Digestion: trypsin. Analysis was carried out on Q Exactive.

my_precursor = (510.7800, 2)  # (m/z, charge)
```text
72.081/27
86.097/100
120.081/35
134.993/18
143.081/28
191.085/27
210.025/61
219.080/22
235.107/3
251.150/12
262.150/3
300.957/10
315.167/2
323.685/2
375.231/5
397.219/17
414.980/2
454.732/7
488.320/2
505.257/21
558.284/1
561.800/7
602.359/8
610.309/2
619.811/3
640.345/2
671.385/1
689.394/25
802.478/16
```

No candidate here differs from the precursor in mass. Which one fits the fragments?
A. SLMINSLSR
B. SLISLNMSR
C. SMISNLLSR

C, i.e. SMISNLLSR. Match counts for b and y ions: 3 for A, 1 for B and 7 for C.

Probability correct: 0.99
Assignments: y2 at 262.150, y3 at 375.231, y4 at 488.320, y5 at 602.359, y6 at 689.394, y7 at 802.478, b2 at 219.080, y6-H2O at 671.385, a2 at 191.085, int. ISN at 315.167, imm. L/I at 86.097